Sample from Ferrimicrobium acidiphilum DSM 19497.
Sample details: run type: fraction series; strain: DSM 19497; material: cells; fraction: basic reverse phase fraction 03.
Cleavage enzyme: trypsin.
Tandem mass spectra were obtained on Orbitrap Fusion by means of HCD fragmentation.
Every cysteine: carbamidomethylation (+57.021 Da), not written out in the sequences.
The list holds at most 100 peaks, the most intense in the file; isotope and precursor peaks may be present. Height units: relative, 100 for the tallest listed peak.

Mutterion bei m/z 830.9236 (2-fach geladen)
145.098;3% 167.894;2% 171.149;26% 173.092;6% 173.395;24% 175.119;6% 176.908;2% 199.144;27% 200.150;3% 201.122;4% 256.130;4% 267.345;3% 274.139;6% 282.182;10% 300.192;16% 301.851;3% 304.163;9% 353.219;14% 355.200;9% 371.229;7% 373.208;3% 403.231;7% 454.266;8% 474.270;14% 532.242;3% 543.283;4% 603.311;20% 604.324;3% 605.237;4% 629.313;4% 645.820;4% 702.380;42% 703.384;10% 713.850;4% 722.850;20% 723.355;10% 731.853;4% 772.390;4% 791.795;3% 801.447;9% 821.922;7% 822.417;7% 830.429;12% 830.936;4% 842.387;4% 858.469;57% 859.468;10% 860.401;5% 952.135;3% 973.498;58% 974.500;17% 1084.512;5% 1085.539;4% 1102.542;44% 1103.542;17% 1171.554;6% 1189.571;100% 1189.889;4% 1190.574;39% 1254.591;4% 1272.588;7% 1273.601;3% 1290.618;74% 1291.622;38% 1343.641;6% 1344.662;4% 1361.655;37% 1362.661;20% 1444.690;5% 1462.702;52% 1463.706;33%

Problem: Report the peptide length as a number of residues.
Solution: The peptide has 16 residues.

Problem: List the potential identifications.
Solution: {"VVTATSEDGVVEAVER": 0.99}

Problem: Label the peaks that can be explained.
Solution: 175.12 is y1 +R; 304.16 is y2 +E; 403.23 is y3 +V; 474.27 is y4 +A; 603.31 is y5 +E; 702.38 is y6 +V; 801.45 is y7 +V; 858.47 is y8 +G; 973.50 is y9 +D; 1102.54 is y10 +E; 1189.57 is y11 +S; 1290.62 is y12 +T; 1361.66 is y13 +A; 1462.70 is y14 +T; 731.85 is y14²⁺; 199.14 is b2 +VV; 300.19 is b3 +T; 371.23 is b4 +A; 860.40 is b9; 1171.55 is y11-H2O; 1343.64 is y13-H2O; 1444.69 is y14-H2O; 722.85 is y14-H2O²⁺; 772.39 is y15-H2O²⁺; 282.18 is b3-H2O; 353.22 is b4-H2O; 454.27 is b5-H2O; 842.39 is b9-H2O; 171.15 is a2; 821.92 is precursor-H2O²⁺; 145.10 is int(TA-CO); 173.09 is int(TA); 201.12 is int(VT); 256.13 is int(TAT-H2O); 274.14 is int(TAT); 373.21 is int(VTAT); 703.38 is y6+i; 723.36 is y14-H2O²⁺+i; 822.42 is precursor-H2O²⁺+i; 859.47 is y8+i; 974.50 is y9+i; 1103.54 is y10+i; 1190.57 is y11+i; 1291.62 is y12+i; 1362.66 is y13+i; 1463.71 is y14+i

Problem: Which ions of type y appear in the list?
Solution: y1, y2, y3, y4, y5, y6, y7, y8, y9, y10, y11, y12, y13 and y14.